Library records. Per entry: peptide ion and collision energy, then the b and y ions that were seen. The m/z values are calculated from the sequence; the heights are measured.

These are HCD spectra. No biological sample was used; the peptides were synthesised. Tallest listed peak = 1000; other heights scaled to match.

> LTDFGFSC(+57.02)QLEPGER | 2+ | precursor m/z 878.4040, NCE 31
mz 175.119 intensity 80 = y1
mz 215.139 intensity 70 = b2
mz 304.162 intensity 10 = y2
mz 330.166 intensity 140 = b3
mz 361.183 intensity 30 = y3
mz 458.236 intensity 1000 = y4
mz 477.234 intensity 20 = b4
mz 534.256 intensity 30 = b5
mz 587.278 intensity 190 = y5
mz 681.324 intensity 20 = b6
mz 700.362 intensity 130 = y6
mz 768.356 intensity 10 = b7
mz 828.421 intensity 100 = y7
mz 988.452 intensity 190 = y8
mz 1056.446 intensity 20 = b9
mz 1075.484 intensity 470 = y9
mz 1222.552 intensity 180 = y10
mz 1279.574 intensity 400 = y11
mz 1426.642 intensity 90 = y12
mz 1541.669 intensity 100 = y13
mz 1642.717 intensity 10 = y14

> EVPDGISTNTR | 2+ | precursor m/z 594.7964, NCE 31
mz 175.119 intensity 10 = y1
mz 229.118 intensity 60 = b2
mz 276.167 intensity 10 = y2
mz 390.210 intensity 20 = y3
mz 480.741 intensity 1000 = y9(2+)
mz 491.257 intensity 60 = y4
mz 530.275 intensity 10 = y10(2+)
mz 578.289 intensity 510 = y5
mz 691.373 intensity 50 = y6
mz 748.395 intensity 350 = y7
mz 863.422 intensity 310 = y8
mz 960.474 intensity 430 = y9

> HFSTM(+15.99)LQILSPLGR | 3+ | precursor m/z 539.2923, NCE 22
mz 221.642 intensity 130 = y4(2+)
mz 232.140 intensity 30 = y2
mz 265.158 intensity 70 = y5(2+)
mz 285.135 intensity 20 = b2
mz 310.628 intensity 110 = b5(2+)
mz 321.700 intensity 60 = y6(2+)
mz 345.224 intensity 10 = y3
mz 367.171 intensity 250 = b6(2+)
mz 378.242 intensity 40 = y7(2+)
mz 431.200 intensity 630 = b7(2+)
mz 442.277 intensity 510 = y4
mz 473.214 intensity 20 = b4
mz 487.742 intensity 530 = b8(2+)
mz 498.814 intensity 30 = y9(2+)
mz 529.309 intensity 960 = y5
mz 544.284 intensity 140 = b9(2+)
mz 587.800 intensity 100 = b10(2+)
mz 620.250 intensity 460 = b5
mz 642.393 intensity 1000 = y6
mz 733.334 intensity 200 = b6
mz 755.477 intensity 560 = y7
mz 861.392 intensity 540 = b7
mz 883.536 intensity 90 = y8
mz 974.476 intensity 280 = b8
mz 996.620 intensity 10 = y9
mz 1087.560 intensity 30 = b9

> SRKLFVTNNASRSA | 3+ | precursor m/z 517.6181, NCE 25
mz 177.087 intensity 48 = y2
mz 303.154 intensity 48 = y6(2+)
mz 316.698 intensity 95 = b5(2+)
mz 333.188 intensity 95 = y3
mz 360.175 intensity 95 = y7(2+)
mz 366.232 intensity 476 = b6(2+)
mz 372.235 intensity 48 = b3
mz 410.699 intensity 428 = y8(2+)
mz 416.756 intensity 333 = b7(2+)
mz 420.220 intensity 857 = y4
mz 473.777 intensity 238 = b8(2+)
mz 485.319 intensity 95 = b4
mz 491.257 intensity 905 = y5
mz 530.799 intensity 143 = b9(2+)
mz 566.317 intensity 143 = b10(2+)
mz 605.300 intensity 1000 = y6
mz 632.388 intensity 95 = b5
mz 719.343 intensity 762 = y7
mz 731.456 intensity 333 = b6
mz 820.391 intensity 667 = y8
mz 832.504 intensity 143 = b7
mz 946.547 intensity 48 = b8

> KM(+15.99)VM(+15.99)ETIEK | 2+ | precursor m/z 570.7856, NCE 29
mz 147.113 intensity 859 = y1
mz 276.155 intensity 453 = y2
mz 375.206 intensity 47 = b3
mz 376.669 intensity 62 = b6(2+)
mz 389.239 intensity 125 = y3
mz 490.287 intensity 125 = y4
mz 522.241 intensity 47 = b4
mz 619.330 intensity 62 = y5
mz 651.284 intensity 78 = b5
mz 752.332 intensity 203 = b6
mz 766.365 intensity 203 = y6
mz 865.434 intensity 1000 = y7
mz 994.458 intensity 328 = b8
mz 1012.469 intensity 484 = y8